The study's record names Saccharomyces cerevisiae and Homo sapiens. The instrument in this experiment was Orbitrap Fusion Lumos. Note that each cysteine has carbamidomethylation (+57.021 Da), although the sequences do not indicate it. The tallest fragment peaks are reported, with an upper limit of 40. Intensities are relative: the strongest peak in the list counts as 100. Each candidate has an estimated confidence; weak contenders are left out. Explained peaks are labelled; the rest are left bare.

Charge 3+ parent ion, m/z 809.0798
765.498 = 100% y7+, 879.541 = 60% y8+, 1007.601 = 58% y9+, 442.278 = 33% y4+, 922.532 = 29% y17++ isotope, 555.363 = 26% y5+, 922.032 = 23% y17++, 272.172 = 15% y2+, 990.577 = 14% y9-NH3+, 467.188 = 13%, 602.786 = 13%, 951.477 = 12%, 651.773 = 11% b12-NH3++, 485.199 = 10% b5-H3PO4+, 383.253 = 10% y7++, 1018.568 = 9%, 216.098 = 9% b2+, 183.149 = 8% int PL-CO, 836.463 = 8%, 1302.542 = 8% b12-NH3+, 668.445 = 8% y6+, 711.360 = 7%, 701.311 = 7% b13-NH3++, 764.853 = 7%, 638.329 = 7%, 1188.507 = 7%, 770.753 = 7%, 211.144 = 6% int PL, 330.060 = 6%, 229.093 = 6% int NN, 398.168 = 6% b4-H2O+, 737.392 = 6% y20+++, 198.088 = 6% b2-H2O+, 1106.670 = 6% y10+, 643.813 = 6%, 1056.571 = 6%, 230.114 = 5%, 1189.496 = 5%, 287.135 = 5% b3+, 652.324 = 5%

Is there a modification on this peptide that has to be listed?
Yes. What should be reported: phosphorylation on S5.

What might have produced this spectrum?
  QSAES[Phospho]PPKSVNNVQNPLLGLPR	95%